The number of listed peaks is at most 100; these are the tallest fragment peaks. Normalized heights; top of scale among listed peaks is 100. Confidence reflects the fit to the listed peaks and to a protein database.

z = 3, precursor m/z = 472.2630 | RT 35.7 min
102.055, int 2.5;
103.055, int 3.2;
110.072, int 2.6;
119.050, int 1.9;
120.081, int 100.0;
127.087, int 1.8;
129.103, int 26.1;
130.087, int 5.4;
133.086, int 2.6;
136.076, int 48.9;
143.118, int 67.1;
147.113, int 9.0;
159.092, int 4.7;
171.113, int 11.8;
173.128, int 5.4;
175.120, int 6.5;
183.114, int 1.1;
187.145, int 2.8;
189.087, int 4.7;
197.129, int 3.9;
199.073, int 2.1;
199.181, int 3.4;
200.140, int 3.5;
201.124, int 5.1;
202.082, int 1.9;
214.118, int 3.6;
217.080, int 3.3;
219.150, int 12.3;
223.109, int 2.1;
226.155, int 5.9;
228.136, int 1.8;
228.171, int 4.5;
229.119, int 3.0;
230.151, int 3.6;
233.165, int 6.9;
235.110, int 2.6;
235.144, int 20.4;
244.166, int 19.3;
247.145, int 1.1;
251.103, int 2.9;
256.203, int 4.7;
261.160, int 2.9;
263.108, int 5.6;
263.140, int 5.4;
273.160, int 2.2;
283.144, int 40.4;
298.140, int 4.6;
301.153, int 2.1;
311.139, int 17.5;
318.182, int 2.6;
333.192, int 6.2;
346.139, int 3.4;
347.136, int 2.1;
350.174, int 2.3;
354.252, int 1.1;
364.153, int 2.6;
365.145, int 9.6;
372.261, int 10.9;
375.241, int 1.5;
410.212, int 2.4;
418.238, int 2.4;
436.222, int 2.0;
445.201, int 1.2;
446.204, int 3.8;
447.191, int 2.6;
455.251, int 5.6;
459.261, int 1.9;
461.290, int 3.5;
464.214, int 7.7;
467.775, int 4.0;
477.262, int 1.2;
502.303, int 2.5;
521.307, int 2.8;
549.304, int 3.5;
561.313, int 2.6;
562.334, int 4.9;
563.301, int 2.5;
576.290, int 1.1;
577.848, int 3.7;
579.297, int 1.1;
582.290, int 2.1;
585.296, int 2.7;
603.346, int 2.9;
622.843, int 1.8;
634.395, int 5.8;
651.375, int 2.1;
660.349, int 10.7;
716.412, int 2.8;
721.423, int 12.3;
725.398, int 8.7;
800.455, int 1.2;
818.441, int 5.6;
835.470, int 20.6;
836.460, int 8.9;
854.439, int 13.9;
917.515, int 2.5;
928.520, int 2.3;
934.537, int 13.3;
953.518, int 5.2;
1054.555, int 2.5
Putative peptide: GLFYVNSYVKPK - very high
Formula: C69H103N15O17
Calculated mass: 1413.7656 Da
Mass error: +1.1 ppm
Matched intensity: 70%
Bond coverage: 9 of 11
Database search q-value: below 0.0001
Annotation:
* 147.113 = y1
* 244.166 = y2
* 372.261 = y3
* 634.395 = y5
* 721.423 = y6
* 835.470 = y7
* 418.238 = y7²⁺
* 934.537 = y8
* 467.775 = y8²⁺
* 549.304 = y9²⁺
* 622.843 = y10²⁺
* 171.113 = b2
* 318.182 = b3
* 129.103 = y1-H2O
* 130.087 = y1-NH3
* 226.155 = y2-H2O
* 354.252 = y3-H2O
* 818.441 = y7-NH3
* 917.515 = y8-NH3
* 459.261 = y8-NH3²⁺
* 143.118 = a2
* 202.082 = internal NS
* 214.118 = internal VN
* 223.109 = internal SY-CO
* 228.171 = internal VK
* 233.165 = internal LF-CO
* 235.144 = internal YV-CO
* 251.103 = internal SY
* 261.160 = internal LF
* 263.140 = internal YV
* 283.144 = internal FY-CO
* 301.153 = internal VNS
* 311.139 = internal FY
* 347.136 = internal NSY-H2O
* 350.174 = internal SYV
* 365.145 = internal NSY
* 410.212 = internal FYV
* 464.214 = internal YVNS
* 120.081 = imm F
* 136.076 = imm Y

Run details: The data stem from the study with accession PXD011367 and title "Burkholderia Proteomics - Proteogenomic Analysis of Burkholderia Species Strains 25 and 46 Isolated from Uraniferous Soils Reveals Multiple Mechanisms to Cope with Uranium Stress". The sample material stems from Burkholderia sp. H5.7(2011). Cell pellets lysed in SDS buffer with freeze-thaw and bead beating; SDS-PAGE lanes cut into four sections, in-gel trypsin digestion; nanoLC C18 60 min gradient, Q Exactive HF data-dependent MS/MS; three technical replicates. The sample: strain: SRS-46; genome: SAMN08567954; material: cells; treatment: untreated (no uranium); dose: 0 µM uranium; time: 1 day; medium: 4 M medium with 0.04% yeast extract. Peptides were generated by digestion with trypsin.